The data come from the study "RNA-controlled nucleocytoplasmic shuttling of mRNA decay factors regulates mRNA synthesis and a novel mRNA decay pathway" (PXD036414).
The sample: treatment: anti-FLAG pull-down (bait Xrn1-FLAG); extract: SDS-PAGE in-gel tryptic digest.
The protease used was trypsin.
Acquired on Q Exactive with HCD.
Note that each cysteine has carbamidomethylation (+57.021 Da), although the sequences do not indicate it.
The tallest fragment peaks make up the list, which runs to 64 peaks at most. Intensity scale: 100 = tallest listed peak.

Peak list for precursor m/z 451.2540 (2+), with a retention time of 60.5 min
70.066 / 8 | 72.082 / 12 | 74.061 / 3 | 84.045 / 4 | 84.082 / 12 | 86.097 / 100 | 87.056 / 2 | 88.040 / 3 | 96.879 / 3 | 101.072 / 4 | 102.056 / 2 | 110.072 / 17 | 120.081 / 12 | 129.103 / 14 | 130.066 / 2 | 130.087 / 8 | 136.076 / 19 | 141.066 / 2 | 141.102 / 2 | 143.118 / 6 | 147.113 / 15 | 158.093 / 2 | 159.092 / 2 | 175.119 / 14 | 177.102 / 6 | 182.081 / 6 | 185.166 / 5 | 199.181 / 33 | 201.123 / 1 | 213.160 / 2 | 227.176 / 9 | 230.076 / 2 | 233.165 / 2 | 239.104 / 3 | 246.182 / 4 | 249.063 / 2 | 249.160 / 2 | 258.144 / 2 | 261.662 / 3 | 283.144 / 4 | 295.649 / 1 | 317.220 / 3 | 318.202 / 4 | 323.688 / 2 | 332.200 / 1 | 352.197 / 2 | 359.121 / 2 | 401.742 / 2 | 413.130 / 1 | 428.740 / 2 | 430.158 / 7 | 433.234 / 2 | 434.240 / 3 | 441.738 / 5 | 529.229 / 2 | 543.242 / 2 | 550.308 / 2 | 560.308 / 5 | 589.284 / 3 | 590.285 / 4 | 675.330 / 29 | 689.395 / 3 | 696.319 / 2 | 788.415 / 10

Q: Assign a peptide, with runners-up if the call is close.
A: LLDNEAVK [0.99]

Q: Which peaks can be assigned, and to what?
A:
- 86.097: immonium L/I
- 199.181: a2
- 675.330: y6
- 147.113: y1
- 129.103: y1-H2O
- 84.082: immonium K-NH3
- 72.082: immonium V
- 788.415: y7
- 227.176: b2
- 130.087: y1-NH3
- 430.158: int. DNEA
- 560.308: y5
- 84.045: immonium E-H2O
- 246.182: y2
- 317.220: y3
- 88.040: immonium D
- 102.056: immonium E
- 359.121: int. DNE
- 87.056: immonium N
- 230.076: int. DN

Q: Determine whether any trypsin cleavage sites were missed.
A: There are none.

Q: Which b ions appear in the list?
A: b2.